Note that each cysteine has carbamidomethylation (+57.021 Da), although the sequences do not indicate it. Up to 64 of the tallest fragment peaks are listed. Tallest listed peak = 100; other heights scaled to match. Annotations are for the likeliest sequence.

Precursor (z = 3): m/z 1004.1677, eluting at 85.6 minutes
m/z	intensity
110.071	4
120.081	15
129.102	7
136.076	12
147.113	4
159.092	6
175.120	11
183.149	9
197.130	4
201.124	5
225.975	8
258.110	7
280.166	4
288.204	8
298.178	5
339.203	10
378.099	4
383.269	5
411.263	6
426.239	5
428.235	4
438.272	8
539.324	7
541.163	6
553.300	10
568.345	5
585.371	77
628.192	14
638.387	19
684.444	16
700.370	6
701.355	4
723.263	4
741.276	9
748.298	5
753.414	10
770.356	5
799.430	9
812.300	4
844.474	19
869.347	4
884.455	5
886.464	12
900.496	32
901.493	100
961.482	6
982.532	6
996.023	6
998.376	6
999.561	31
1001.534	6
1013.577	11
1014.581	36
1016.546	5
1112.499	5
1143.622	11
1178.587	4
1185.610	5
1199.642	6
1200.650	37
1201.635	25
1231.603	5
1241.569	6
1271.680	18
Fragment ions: y1 (175.120), y2 (288.204), y5 (585.371), y6 (684.444), y7 (844.474), y8 (901.493), y9 (1014.581), y10 (1143.622), y11 (1200.650), y12 (1271.680), b2 (201.124), b3 (298.178), b4 (411.263), b5 (539.324), b6 (638.387), b7 (753.414), b8 (900.496), b9 (999.561), y5-NH3 (568.345), y8-NH3 (884.455), b3-H2O (280.166), b9-NH3 (982.532), a4 (383.269), internal VP (197.130), internal AGE (258.110), internal PIQ (339.203), internal M[+15.9949]DD (378.099), internal SPIQ (426.239), internal PIQV (438.272), internal YM[+15.9949]DD (541.163), internal PIQVD (553.300), internal PIQVDF (700.370), imm F (120.081), imm Y (136.076)
Proposed sequence: LSPIQVDFVSYM[+15.9949]DDLAGEIGCVPSLLR - 99%
Molecular formula: C133H212N32O43S2 | Monoisotopic mass: 3009.4827 Da | Precursor error: -0.5 ppm | Bond coverage: 18 of 26 | Precursor neutral mass: 3009.481 Da | Order not shown by the fragments: L1-S2, S10-L15, P23-L25

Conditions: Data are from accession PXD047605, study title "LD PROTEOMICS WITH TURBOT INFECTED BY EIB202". Derived from Scophthalmus maximus. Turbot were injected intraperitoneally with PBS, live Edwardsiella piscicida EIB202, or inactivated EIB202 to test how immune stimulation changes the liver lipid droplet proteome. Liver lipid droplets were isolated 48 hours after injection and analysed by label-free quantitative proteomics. The sample: material: liver lipid droplets; time: 48 hours post-injection; treatment: PBS injection (control). Digestion protease: trypsin. Setup: Q Exactive HF, HCD.